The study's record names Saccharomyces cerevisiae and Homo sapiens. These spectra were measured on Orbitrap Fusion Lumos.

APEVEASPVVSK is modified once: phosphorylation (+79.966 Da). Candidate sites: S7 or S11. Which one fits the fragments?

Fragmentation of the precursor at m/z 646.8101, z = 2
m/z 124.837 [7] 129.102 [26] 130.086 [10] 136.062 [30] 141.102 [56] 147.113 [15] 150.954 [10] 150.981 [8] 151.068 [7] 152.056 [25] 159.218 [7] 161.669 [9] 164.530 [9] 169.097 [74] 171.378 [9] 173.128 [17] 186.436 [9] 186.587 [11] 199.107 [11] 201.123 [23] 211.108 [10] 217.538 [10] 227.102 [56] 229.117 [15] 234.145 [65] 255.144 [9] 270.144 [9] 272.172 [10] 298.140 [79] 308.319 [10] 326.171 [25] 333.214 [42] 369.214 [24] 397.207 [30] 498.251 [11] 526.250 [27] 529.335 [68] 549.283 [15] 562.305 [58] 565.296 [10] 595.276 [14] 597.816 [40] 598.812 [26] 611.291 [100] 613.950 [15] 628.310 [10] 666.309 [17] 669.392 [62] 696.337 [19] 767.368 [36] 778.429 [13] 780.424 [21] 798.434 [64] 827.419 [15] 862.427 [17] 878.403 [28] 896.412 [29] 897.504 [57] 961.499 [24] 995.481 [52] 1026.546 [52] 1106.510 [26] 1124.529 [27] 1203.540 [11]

A fit to y2 at 234.145, y3 at 333.214 and y5 at 529.335 is obtained with S7 and not with S11. S7 is the site: APEVEAS[Phospho]PVVSK.

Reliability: 0.99
What each peak is:
* 147.113 = y1
* 234.145 = y2
* 333.214 = y3
* 529.335 = y5
* 696.337 = y6
* 767.368 = y7
* 896.412 = y8
* 995.481 = y9
* 1124.529 = y10
* 611.291 = y11^2
* 169.097 = b2
* 298.140 = b3
* 397.207 = b4
* 526.250 = b5
* 129.102 = y1-18
* 130.086 = y1-17
* 669.392 = y7-98
* 798.434 = y8-98
* 878.403 = y8-18
* 897.504 = y9-98
* 1026.546 = y10-98
* 1106.510 = y10-18
* 562.305 = y11-98^2
* 666.309 = b7-98
* 862.427 = b9-98
* 961.499 = b10-98
* 141.102 = a2
* 270.144 = a3
* 369.214 = a4
* 498.251 = a5
* 597.816 = parent-98^2
* 199.107 = int PE-28
* 201.123 = int EV-28
* 211.108 = int EV-18
* 227.102 = int PE
* 229.117 = int EV
* 326.171 = int PEV